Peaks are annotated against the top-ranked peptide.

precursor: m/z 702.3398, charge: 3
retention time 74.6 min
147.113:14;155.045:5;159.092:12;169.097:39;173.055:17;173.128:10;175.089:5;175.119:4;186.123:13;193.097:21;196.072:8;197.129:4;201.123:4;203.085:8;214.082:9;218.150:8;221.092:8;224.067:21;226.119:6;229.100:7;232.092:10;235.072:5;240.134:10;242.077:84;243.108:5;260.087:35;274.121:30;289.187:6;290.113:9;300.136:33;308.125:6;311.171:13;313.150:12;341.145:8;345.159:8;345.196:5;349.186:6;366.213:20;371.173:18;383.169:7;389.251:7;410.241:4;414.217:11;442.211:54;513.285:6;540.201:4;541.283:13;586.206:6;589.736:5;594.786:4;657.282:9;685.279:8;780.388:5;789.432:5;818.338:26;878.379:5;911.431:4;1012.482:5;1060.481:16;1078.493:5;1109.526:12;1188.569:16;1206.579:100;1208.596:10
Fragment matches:
147.113 y1 +K
389.251 y3 +NK
780.388 y6 +FED
911.431 y7 +M
1012.482 y8 +T
1109.526 y9 +P
1206.579 y10 +P
173.055 b2 +DG
260.087 b3 +S
1188.569 y10-H2O
594.786 y10-H2O++
155.045 b2-H2O
242.077 b3-H2O
341.145 b4-H2O
232.092 a3
274.121 internal AMA
300.136 internal PAM
345.159 internal AMAA
371.173 internal PAMA
442.211 internal PAMAA
541.283 internal PAMAAV
Assignment: DGSVPAMAAVPPTMFEDNKK
Confidence: good
PTMs: none | Calculated monoisotopic mass: 2103.9969 Da | Mass error: +0.3 ppm | Intensity explained: 54% | Protein: Oligopeptide-binding protein oppA (oppA, A0A0B6AJB9) | Position in protein: 342-361 | Protein's organism: Priestia megaterium | Observed mass: 2103.998 Da | Residues the ladder does not order: D1-G2, V4-V10, F15-D17, N18-K19

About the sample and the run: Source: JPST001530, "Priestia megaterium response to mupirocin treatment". The sample is from Priestia megaterium NBRC 15308 = ATCC 14581. The sample: strain: NBRC 15308 (ATCC 14581). Proteins were digested with trypsin. Acquired on Q Exactive.